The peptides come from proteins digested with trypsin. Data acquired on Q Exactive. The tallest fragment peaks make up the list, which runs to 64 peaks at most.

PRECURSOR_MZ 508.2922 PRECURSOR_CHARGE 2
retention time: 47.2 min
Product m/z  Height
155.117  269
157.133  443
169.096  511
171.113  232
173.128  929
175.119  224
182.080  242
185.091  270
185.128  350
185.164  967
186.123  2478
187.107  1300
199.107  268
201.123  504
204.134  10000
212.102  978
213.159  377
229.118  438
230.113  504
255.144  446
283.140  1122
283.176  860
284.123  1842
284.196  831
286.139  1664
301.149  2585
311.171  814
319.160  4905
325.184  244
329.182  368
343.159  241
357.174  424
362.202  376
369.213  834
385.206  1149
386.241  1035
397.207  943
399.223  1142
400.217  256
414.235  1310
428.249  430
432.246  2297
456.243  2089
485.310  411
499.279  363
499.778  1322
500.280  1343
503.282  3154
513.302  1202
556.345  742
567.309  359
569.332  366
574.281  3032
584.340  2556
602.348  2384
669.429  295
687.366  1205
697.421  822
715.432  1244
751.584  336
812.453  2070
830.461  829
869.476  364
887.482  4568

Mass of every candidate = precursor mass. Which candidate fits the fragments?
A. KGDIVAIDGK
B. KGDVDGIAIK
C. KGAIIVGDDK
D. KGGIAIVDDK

Candidate A, KGDIVAIDGK. Matched b and y ion counts: 16 for A, 7 for B, 4 for C and 4 for D.

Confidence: 0.99
Peak labels:
AI-28 internal: 157.13
b2-17: 169.10
VA internal: 171.11
AI internal: 185.13
IV-28 internal: 185.16
b2: 186.12
y2-17: 187.11
DI-28 internal: 201.12
y2: 204.13
IV internal: 213.16
DI internal: 229.12
b3-18: 283.14
b3-17: 284.12
IVA internal: 284.20
GDI internal: 286.14
b3: 301.15
y3: 319.16
AIDG internal: 357.17
GDIV internal: 385.21
a4: 386.24
b4-17: 397.21
DIVA internal: 399.22
b4: 414.24
y4: 432.25
a5: 485.31
precursor-17^2: 499.78
precursor-17^2 M+1: 500.28
y5: 503.28
b5: 513.30
a6: 556.35
b6-17: 567.31
b6: 584.34
y6: 602.35
a7: 669.43
b7: 697.42
y7: 715.43
b8: 812.45
y8: 830.46
b9: 869.48
y9: 887.48